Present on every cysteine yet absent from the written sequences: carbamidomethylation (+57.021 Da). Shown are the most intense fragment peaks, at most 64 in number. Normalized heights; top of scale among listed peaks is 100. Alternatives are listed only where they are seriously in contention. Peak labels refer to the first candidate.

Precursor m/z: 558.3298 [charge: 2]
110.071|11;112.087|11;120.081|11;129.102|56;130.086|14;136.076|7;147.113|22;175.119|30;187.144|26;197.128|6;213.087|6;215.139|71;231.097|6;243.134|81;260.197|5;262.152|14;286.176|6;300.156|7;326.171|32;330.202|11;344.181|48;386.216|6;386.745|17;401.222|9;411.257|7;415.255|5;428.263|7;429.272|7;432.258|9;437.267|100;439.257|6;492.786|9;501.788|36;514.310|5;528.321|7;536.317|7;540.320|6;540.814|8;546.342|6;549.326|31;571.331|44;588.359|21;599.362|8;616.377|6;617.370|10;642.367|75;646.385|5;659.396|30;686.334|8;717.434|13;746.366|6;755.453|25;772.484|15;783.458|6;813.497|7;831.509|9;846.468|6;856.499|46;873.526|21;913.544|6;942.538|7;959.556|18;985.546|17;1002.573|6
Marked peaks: 175.12: y1, 262.15: y2, 588.36: y5, 659.40: y6, 330.20: y6^2, 772.48: y7, 386.75: y7^2, 873.53: y8, 437.27: y8^2, 1002.57: y9, 501.79: y9^2, 243.13: b2, 344.18: b3, 401.22: y3-NH3, 514.31: y4-NH3, 571.33: y5-NH3, 642.37: y6-NH3, 755.45: y7-NH3, 856.50: y8-NH3, 428.26: y8-H2O^2, 985.55: y9-NH3, 492.79: y9-H2O^2, 326.17: b3-H2O, 439.26: b4-H2O, 215.14: a2, 549.33: p-H2O^2, 213.09: internal-ET-H2O, 231.10: internal-ET, 286.18: internal-TLA, 112.09: imm R-NH3
Candidate sequences:
1. LETLAGLRSR	very high, 99%
Share of listed intensity explained: 71%; Cleavages seen: 7 of 9; Observed mass: 1114.645 Da; Stretches of unproven order: G6-R8

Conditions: Conditions of this sample: run type: standard. Spectra were acquired by HCD fragmentation. These are synthetic peptides, not a digest.